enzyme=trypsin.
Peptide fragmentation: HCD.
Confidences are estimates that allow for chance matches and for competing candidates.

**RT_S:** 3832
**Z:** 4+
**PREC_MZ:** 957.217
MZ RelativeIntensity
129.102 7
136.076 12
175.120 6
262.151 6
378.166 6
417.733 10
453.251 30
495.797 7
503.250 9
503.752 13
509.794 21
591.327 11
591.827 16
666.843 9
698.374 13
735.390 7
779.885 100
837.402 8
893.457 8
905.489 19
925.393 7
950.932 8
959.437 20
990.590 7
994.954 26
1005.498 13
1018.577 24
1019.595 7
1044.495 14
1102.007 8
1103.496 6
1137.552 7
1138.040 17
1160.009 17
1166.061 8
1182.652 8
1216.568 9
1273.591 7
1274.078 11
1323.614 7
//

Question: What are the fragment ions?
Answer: 136.08 is Imm-Y, 175.12 is y1, 378.17 is YVD internal, 417.73 is b7 2+, 453.25 is b8 2+, 503.25 is y8 2+, 509.79 is b9 2+, 591.33 is b10 2+, 591.83 is b10 2+ iso1, 666.84 is y11 2+, 698.37 is b12 2+, 735.39 is b6, 779.89 is y13 2+, 837.40 is y14 2+, 905.49 is b8, 950.93 is y16-NH3 2+, 959.44 is y16 2+, 990.59 is a9, 994.95 is y17 2+, 1005.50 is y8, 1018.58 is b9, 1044.50 is y18 2+, 1102.01 is y19 2+, 1103.50 is y9-NH3, 1273.59 is y22 2+

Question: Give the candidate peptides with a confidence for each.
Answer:
#1 LAHREQVALYVDLDDVAEDDPELVDSIC[Carbamidomethyl]ENARR [0.99]

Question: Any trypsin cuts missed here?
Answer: 2 in total, after R4 and R32.

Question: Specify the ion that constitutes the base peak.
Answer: m/z 779.885 is due to y13 2+, that is, the last 13 residues (PELVDSICENARR), charge 2+.

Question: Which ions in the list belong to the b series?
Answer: b6, b7, b8, b9, b10 and b12.

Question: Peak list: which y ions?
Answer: y1, y8, y11, y13, y14, y16, y17, y18, y19 and y22.